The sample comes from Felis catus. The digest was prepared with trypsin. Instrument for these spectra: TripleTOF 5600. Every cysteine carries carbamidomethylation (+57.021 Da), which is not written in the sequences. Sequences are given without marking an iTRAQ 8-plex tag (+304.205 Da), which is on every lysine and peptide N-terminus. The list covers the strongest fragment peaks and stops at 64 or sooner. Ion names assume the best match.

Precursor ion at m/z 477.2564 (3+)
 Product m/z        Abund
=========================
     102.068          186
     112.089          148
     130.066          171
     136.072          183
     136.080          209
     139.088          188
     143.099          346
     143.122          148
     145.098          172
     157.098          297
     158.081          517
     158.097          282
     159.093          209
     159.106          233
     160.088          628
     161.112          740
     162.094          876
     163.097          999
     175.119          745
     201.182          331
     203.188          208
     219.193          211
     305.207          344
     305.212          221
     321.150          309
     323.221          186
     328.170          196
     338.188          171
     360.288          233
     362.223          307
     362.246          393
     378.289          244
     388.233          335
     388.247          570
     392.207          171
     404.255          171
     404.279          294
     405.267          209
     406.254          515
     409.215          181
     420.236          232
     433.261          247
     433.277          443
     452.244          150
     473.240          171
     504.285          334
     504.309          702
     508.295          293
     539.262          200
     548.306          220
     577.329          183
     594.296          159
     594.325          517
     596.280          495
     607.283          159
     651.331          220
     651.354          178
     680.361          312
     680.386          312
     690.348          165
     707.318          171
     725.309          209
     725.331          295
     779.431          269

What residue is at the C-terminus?
Arginine, written R.

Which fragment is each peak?
y1 175.119
y2 338.188
y3 409.215
y4 508.295
y6 680.361
y7 779.431
b2 433.277
b3 504.309
b4 651.354
y2-NH3 321.150
Imm-R-NH3 112.089
cleaved tag 305.212

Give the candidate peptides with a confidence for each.
  GAAM[+15.9949]VTAVAYR: 90%

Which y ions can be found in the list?
y1, y2, y3, y4, y6 and y7.

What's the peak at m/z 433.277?
The ion observed at m/z 433.277 is b2. It represents the first 2 residues (GA), charge 1+.

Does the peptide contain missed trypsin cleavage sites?
It has none.

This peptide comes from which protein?
hexokinase (HK1, A0ABI7Y7U3), residues 591 to 601; the same sequence is also encoded elsewhere (other genes: 1).